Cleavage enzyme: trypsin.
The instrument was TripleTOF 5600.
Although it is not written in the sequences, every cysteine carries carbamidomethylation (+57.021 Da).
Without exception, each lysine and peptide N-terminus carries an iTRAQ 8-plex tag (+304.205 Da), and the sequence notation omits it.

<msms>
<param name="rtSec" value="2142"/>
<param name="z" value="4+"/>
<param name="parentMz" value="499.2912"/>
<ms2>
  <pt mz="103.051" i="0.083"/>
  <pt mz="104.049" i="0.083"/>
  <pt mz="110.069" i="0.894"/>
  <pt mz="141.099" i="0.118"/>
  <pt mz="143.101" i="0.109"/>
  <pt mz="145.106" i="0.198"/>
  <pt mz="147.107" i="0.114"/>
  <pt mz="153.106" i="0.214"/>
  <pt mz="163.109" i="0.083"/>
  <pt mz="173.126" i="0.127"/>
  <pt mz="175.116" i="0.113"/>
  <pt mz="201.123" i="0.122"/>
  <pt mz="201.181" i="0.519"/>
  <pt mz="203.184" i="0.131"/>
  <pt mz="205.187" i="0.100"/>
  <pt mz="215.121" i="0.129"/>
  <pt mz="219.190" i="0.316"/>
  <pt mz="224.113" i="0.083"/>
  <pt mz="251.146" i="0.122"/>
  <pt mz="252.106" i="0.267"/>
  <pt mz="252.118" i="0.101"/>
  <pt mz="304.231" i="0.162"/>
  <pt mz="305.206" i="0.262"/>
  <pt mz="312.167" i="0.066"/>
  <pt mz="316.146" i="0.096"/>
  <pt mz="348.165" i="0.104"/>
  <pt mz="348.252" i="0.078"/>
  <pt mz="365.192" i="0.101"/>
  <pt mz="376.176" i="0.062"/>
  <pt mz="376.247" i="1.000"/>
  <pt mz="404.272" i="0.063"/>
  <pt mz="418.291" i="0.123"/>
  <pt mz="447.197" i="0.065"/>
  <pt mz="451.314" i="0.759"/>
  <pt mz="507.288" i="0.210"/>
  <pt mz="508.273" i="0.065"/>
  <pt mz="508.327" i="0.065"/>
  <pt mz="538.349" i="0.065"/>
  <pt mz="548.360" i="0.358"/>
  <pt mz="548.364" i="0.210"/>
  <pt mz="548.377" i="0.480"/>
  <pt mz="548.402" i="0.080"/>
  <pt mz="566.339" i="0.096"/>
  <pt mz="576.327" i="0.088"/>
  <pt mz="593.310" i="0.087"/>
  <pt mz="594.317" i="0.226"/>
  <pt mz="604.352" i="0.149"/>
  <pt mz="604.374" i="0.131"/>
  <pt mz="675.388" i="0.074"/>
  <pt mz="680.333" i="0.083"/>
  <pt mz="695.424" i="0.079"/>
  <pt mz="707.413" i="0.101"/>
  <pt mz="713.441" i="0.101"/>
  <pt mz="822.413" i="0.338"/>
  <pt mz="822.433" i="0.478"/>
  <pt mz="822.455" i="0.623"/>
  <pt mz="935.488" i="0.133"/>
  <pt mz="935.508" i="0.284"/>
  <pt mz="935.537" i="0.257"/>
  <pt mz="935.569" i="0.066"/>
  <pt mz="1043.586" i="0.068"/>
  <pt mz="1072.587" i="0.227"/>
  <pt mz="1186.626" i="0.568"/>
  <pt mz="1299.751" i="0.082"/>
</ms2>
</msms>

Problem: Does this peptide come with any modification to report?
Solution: No, none.

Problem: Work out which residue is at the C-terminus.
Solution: Residue: lysine (K).

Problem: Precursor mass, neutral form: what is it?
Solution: Mass (neutral) 1993.136 Da, computed as (m/z − 1.00728) × 4.

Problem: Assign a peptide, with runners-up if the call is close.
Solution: AMSLDIHNLFPK (99%)

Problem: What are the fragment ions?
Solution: 110.069 immonium H; 173.126 int. SL-CO; 201.123 int. SL; 348.252 a1; 365.192 int. IHN; 376.247 b1; 451.314 y1; 507.288 b2; 548.377 y2; 594.317 b3; 707.413 b4; 822.433 b5; 935.508 b6; 1072.587 b7; 1186.626 b8